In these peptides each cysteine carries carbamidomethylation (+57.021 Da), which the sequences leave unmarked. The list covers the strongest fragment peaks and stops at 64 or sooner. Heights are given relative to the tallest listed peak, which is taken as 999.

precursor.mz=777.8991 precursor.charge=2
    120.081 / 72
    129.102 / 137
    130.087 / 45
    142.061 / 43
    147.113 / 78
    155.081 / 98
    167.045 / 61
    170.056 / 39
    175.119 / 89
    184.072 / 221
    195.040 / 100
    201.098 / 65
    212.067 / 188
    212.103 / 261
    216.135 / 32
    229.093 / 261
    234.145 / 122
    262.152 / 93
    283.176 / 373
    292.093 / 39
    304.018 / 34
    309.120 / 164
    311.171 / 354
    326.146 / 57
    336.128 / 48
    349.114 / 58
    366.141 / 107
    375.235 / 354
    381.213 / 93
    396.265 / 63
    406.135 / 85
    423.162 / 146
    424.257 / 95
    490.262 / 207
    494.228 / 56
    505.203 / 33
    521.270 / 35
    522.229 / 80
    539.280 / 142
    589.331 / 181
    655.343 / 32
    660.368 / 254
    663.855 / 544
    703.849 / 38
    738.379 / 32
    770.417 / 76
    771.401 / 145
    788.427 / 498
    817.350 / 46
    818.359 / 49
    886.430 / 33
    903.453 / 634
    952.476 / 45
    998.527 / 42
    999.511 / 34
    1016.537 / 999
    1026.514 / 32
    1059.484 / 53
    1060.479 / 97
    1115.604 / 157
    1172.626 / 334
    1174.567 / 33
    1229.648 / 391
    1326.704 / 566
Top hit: NNPGGVLDQAVDLSR
Estimated probability: 99%
Modified residues: none
Mass error: +2.5 ppm
Explained intensity: 77%
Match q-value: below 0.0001
Observed mass: 1553.784 Da
Order not fixed by the main ion series: none
What each peak is:
175.119: y1
262.152: y2
375.235: y3
490.262: y4
589.331: y5
660.368: y6
788.427: y7
903.453: y8
1016.537: y9
1115.604: y10
1172.626: y11
1229.648: y12
1326.704: y13
663.855: y13^2
229.093: b2
326.146: b3
770.417: y7-18
771.401: y7-17
886.430: y8-17
998.527: y9-18
999.511: y9-17
655.343: y13-17^2
212.067: b2-17
309.120: b3-17
366.141: b4-17
423.162: b5-17
522.229: b6-17
201.098: a2
155.081: int PG
212.103: int NP
311.171: int PGGV
424.257: int PGGVL
539.280: int PGGVLD

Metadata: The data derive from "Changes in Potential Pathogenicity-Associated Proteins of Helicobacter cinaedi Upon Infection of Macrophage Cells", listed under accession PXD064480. Biological source: Helicobacter cinaedi CCUG 18818 = ATCC BAA-847. Sample details: strain: ATCC BAA-847. Proteins were subjected to digestion with trypsin. MS instrument: Q Exactive HF.